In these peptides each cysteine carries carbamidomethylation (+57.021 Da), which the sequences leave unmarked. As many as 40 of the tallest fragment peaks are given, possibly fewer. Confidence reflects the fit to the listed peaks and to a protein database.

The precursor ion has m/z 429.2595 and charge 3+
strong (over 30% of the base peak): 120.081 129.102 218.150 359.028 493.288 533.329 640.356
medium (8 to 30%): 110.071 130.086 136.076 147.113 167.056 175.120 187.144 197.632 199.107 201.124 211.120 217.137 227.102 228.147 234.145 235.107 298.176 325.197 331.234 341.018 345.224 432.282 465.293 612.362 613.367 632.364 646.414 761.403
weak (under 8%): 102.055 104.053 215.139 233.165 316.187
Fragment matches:
y1	147.113
y2	218.150
y3	331.234
y4	432.282
y5	533.329
y6	646.414
b2	228.147
b3	325.197
b5	493.288
b6	640.356
y1-H2O	129.102
y1-NH3	130.086
y2-NH3	201.124
b2-NH3	211.120
a5	465.293
a6	612.362
int IT-CO	187.144
int IT	215.139
int ITT-H2O	298.176
int ITT	316.187
immonium F	120.081
First choice: ARPPAFITTIAK
Conf.: firm, 99%
Close rivals: none close
Mods: none | Chemical formula: C60H100N16O15 | Calculated monoisotopic mass: 1284.7554 Da | Precursor error: +1.0 ppm | Explained intensity: 60% | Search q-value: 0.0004 | Species: Homo sapiens | Measured neutral mass: 1284.757 Da

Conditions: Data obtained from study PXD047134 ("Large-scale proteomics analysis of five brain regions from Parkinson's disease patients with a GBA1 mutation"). In terms of species, the sample is from Homo sapiens. Experimental condition: material: brain tissue; clinical group: idiopathic Parkinson's disease. Proteolysis: trypsin. Which instrument and fragmentation? Q Exactive HF and HCD.